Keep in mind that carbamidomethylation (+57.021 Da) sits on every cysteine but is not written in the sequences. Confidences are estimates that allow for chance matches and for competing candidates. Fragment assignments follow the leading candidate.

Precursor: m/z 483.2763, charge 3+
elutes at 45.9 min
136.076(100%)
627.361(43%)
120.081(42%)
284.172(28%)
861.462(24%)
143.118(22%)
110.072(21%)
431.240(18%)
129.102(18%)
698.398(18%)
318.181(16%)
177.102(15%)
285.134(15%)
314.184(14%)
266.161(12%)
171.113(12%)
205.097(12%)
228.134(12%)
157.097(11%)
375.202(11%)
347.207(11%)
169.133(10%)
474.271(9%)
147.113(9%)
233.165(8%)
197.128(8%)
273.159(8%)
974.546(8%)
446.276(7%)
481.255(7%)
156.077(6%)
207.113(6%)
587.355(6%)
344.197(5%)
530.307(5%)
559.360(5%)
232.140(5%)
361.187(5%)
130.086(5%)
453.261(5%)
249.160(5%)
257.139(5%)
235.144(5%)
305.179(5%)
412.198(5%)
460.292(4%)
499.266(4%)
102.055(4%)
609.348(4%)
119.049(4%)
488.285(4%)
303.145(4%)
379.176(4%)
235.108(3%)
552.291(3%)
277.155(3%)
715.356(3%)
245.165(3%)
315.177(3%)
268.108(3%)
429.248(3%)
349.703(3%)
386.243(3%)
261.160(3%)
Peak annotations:
mz,ion
147.113,y1 +K
284.172,y2 +H
431.240,y3 +F
530.307,y4 +V
627.361,y5 +P
314.184,y5²⁺
698.398,y6 +A
349.703,y6²⁺
861.462,y7 +Y
974.546,y8 +I
157.097,b2 +VG
474.271,b5 +IGF
587.355,b6 +I
130.086,y1-NH3
266.161,y2-H2O
129.102,a2
446.276,a5
559.360,a6
143.118,internal-GI-CO
169.133,internal-PV-CO
171.113,internal-GI
177.102,internal-GF-CO
197.128,internal-PV
205.097,internal-GF
207.113,internal-YA-CO
228.134,internal-GIG
233.165,internal-FI-CO
235.108,internal-YA
249.160,internal-IY-CO
257.139,internal-FH-CO
261.160,internal-FI
277.155,internal-IY
285.134,internal-FH
318.181,internal-IGF
344.197,internal-PVF
375.202,internal-GIGF
481.255,internal-PVFH
110.072,imm H
120.081,imm F
136.076,imm Y
What it could be: {"VGIGFIYAPVFHK": "near certain, 99%"}
Elemental formula: C73H106N16O15 | Theoretical neutral mass: 1446.8024 Da | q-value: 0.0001 | Protein: Anthranilate phosphoribosyltransferase (trpD, A3DDS8) | Taxon: Acetivibrio thermocellus | Residues whose order the peaks leave open: V1-G2, I3-F5

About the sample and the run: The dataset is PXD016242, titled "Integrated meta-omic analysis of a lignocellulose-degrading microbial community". Sample details: organism: SEM1b microbial consortium (Ruminiclostridium thermocellum, Coprothermobacter proteolyticus, Methanothermobacter thermautotrophicus and others); material: cells from culture; medium: spruce cellulose medium; time: 23 h. The protein sample was treated with trypsin for digestion. The mass spectrometer used was Q Exactive, with HCD as the fragmentation method.